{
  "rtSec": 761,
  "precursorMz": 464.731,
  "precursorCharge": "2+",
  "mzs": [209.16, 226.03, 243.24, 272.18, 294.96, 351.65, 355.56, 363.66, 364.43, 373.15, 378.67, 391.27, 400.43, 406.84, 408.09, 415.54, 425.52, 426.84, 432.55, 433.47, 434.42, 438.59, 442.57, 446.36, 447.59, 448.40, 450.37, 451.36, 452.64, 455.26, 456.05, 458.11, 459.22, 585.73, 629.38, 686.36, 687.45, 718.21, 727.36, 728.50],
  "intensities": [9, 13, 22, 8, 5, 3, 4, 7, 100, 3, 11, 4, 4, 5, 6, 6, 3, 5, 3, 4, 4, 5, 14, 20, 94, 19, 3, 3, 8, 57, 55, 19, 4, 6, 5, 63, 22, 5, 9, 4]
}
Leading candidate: NQGGYVYK (highly likely, 90%)
PTMs: none | Molecular formula: C42H61N11O13 | Monoisotopic mass: 927.4450 Da | Explained intensity: 30% | Backbone bonds with an ion: 2 of 7 | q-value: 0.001 | Observed mass: 927.447 Da | Order not shown by the fragments: N1-Q2, G4-K8
Peak assignments:
686.36 y6
455.26 p-18^2
243.24 b2
687.45 y6 iso1
226.03 b2-17
272.18 a3
629.38 y5
391.27 y3-18

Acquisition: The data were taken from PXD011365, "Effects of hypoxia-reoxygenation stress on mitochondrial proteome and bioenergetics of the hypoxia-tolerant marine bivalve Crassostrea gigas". In terms of species, the sample is from Magallana gigas. Enzyme used for proteolysis: trypsin. Fragmentation technique: CID. Fragment masses are of low resolution, good to about 0.5 m/z.